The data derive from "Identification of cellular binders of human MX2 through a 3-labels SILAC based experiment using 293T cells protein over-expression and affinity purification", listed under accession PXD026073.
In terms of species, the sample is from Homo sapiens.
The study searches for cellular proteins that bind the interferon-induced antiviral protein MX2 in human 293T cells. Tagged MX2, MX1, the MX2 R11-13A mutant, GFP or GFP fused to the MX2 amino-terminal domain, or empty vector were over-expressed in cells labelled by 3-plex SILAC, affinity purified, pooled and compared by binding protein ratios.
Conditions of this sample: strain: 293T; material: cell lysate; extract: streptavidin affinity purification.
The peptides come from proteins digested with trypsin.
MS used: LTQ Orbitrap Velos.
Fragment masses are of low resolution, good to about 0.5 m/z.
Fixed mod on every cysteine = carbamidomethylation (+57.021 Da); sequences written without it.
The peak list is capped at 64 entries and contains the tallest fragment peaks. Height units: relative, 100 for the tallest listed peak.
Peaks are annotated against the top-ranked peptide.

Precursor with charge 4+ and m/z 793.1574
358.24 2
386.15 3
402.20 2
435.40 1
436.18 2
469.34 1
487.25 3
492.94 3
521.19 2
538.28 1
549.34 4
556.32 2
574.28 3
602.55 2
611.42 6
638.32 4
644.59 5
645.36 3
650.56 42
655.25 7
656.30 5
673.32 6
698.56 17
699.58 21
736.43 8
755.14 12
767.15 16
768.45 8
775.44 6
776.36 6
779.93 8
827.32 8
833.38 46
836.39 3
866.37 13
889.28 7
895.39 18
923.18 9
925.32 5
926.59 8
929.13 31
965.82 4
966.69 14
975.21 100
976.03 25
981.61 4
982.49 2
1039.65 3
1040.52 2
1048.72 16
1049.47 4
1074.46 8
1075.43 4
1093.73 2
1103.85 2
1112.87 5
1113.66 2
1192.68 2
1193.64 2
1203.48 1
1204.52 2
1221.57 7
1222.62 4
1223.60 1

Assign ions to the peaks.
549.34 y10^2 | 698.56 y13^2 | 755.14 y14^2 | 926.59 y17^2 | 975.21 y18^2 | 650.56 y18^3 | 1048.72 y19^2 | 699.58 y19^3 | 833.38 y22^3 | 866.37 y23^3 | 895.39 y24^3 | 929.13 y25^3 | 386.15 b4 | 487.25 b5 | 673.32 b7 | 1074.46 b10 | 1221.57 b11 | 767.15 b14^2 | 1093.73 b20^2 | 655.25 b7-H2O | 768.45 b8-H2O | 1204.52 b11-NH3 | 1075.43 b10+i | 1222.62 b11+i

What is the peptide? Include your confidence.
ASNITSVLCQFPSQQIANILDSHAATLNR
Certainty: 99%

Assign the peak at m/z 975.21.
The signal at m/z 975.21 is annotated y18^2: the last 18 residues (PSQQIANILDSHAATLNR), charge 2+.

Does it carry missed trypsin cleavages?
No missed sites.

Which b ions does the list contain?
b4, b5, b7, b10, b11, b14 and b20.

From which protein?
Acetyl-CoA carboxylase 1 (ACACA, Q13085), residues 926 to 954.